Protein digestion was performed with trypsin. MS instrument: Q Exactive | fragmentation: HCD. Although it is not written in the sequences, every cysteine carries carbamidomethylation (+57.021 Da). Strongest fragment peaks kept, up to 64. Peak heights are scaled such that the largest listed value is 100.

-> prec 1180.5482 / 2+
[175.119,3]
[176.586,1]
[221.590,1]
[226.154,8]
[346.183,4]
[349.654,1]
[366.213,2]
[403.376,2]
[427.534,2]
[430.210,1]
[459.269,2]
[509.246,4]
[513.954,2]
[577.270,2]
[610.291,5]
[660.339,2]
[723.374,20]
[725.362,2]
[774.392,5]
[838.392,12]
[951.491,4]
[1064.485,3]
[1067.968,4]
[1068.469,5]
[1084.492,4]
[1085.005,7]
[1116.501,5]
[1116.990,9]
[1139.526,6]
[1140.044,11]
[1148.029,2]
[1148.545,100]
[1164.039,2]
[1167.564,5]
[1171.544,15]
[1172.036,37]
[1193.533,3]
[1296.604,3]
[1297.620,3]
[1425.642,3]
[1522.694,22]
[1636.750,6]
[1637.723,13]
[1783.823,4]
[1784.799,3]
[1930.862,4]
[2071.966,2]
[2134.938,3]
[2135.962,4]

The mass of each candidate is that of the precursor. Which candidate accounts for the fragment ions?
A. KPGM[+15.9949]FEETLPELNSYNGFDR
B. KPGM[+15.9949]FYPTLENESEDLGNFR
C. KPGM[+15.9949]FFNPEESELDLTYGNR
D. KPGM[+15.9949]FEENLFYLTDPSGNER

Answer: C, KPGM[+15.9949]FFNPEESELDLTYGNR.

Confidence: confident, 99%
Marked peaks:
  175.119 y1
  346.183 y3
  509.246 y4
  610.291 y5
  723.374 y6
  951.491 y8
  1167.564 y10
  1296.604 y11
  1425.642 y12
  1636.750 y14
  1783.823 y15
  1930.862 y16
  2134.938 y18
  1067.968 y18++
  1116.501 y19++
  226.154 b2
  430.210 b4
  577.270 b5
  838.392 b7
  1064.485 b9
  1193.533 b10
  1522.694 b13
  1637.723 b14
  2071.966 b18
  366.213 b4-CH4SO
  774.392 b7-CH4SO
  1084.492 b19-H2O++
  1148.545 parent-CH4SO++
  1171.544 parent-H2O++
  1172.036 parent-NH3++
  1068.469 y18++ isotope